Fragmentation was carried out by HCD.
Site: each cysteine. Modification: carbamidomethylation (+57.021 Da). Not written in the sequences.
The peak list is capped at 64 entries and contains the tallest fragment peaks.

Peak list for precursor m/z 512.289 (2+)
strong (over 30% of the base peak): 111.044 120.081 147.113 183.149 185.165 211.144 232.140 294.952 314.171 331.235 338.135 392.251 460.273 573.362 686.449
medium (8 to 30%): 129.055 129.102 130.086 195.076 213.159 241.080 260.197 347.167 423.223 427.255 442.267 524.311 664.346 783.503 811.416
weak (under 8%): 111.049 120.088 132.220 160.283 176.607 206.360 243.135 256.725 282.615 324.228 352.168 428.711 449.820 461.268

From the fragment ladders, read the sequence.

The precursor appears at m/z 512.289 with charge 2+; its neutral mass is 1022.563 Da.

For the y series, read from the C-terminus and start from water plus a proton (19.018):
y1 147.113: +128.095 = K
y2 260.197: +113.084 = L/I
y3 331.235: +71.038 = A
y4 460.273: +129.038 = E
y5 573.362: +113.089 = L/I
y6 686.449: +113.087 = L/I
y7 783.503: +97.054 = P
Between the last y ion and the whole peptide (MH+): 240.07 = a stretch that the mass alone does not identify

With a proton (1.007) as the starting point, the b ladder from the N-terminus reads:
b 241.080: +240.073 = a stretch that the mass alone does not identify
b 338.135: +97.055 = P

Together the steps give <240.073>PLLEALK, with each open stretch written as its mass. Each L may be isoleucine.

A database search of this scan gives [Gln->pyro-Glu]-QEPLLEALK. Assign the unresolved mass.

240.073 Da is [Gln->pyro-Glu]-QE, whose residues add up to 240.075.
Total: 1022.565 Da calculated, 1022.563 Da from the precursor.

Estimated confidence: firm, 99%
What each peak is: 129.102 [y1-H2O] | 130.086 [y1-NH3] | 147.113 [y1] | 183.149 [int(PL-CO)] | 211.144 [int(PL)] | 241.080 [b2] | 243.135 [int(LE)] | 260.197 [y2] | 314.171 [int(LEA)] | 324.228 [int(PLL)] | 331.235 [y3] | 338.135 [b3] | 392.251 [y7++] | 427.255 [int(LLEA)] | 442.267 [y4-H2O] | 460.273 [y4] | 524.311 [int(PLLEA)] | 573.362 [y5] | 686.449 [y6] | 783.503 [y7]